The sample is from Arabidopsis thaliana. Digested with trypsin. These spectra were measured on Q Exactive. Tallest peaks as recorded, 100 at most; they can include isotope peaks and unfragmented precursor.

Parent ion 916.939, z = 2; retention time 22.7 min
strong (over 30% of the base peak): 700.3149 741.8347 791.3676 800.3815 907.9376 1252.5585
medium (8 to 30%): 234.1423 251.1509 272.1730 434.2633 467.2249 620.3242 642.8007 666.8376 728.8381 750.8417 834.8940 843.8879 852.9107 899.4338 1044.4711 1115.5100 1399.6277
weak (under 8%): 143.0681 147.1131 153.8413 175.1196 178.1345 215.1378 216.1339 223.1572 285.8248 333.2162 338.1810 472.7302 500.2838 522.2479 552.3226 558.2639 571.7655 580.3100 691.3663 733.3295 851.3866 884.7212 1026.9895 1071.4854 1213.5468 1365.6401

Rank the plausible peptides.
ELEEYRNHAAADTVSK
ID confidence: secure
Close rivals: none found

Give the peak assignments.
147.1131 -> y1 +K; 234.1423 -> y2 +S; 333.2162 -> y3 +V; 434.2633 -> y4 +T; 620.3242 -> y6 +AD; 691.3663 -> y7 +A; 666.8376 -> y12²⁺; 1071.4854 -> b8; 571.7655 -> b9²⁺ +A; 1213.5468 -> b10 +A; 642.8007 -> b11²⁺ +A; 1399.6277 -> b12 +D; 700.3149 -> b12²⁺; 750.8417 -> b13²⁺ +T; 800.3815 -> b14²⁺ +V; 843.8879 -> b15²⁺ +S; 216.1339 -> y2-H2O; 741.8347 -> b13-H2O²⁺; 791.3676 -> b14-H2O²⁺; 834.8940 -> b15-H2O²⁺; 215.1378 -> a2; 907.9376 -> precursor-H2O²⁺